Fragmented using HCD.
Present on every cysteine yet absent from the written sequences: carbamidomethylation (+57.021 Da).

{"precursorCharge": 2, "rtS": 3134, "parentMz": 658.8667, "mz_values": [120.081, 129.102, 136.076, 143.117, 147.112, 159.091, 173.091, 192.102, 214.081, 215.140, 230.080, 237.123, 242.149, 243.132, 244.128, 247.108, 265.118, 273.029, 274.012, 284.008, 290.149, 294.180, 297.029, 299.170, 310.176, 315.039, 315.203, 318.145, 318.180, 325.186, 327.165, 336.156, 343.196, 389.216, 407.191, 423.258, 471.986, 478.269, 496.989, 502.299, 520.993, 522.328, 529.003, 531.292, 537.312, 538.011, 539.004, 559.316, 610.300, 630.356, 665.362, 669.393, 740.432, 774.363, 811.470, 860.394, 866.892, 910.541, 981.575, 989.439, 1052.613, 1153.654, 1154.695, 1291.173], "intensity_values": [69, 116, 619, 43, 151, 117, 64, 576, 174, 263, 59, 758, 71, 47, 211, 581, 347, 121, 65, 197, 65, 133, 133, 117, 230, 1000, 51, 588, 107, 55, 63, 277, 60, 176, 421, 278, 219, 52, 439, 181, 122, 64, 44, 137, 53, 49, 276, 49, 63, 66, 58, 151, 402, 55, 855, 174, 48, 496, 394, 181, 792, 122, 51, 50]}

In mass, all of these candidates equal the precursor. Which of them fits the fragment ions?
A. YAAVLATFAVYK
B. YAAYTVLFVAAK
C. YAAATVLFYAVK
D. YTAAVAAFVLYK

D. Matched b and y ion counts: 3 for A, 2 for B, 3 for C and 14 for D.

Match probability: 0.99
What each peak is: 147.112 = y1, 310.176 = y2, 423.258 = y3, 522.328 = y4, 669.393 = y5, 740.432 = y6, 811.470 = y7, 910.541 = y8, 981.575 = y9, 1052.613 = y10, 1153.654 = y11, 265.118 = b2, 336.156 = b3, 407.191 = b4, 129.102 = y1-H2O, 247.108 = b2-H2O, 318.145 = b3-H2O, 237.123 = a2, 173.091 = int(TA), 242.149 = int(AAV), 244.128 = int(TAA), 290.149 = int(AAF), 318.180 = int(AFV), 343.196 = int(TAAV), 389.216 = int(VAAF), 120.081 = Imm-F, 136.076 = Imm-Y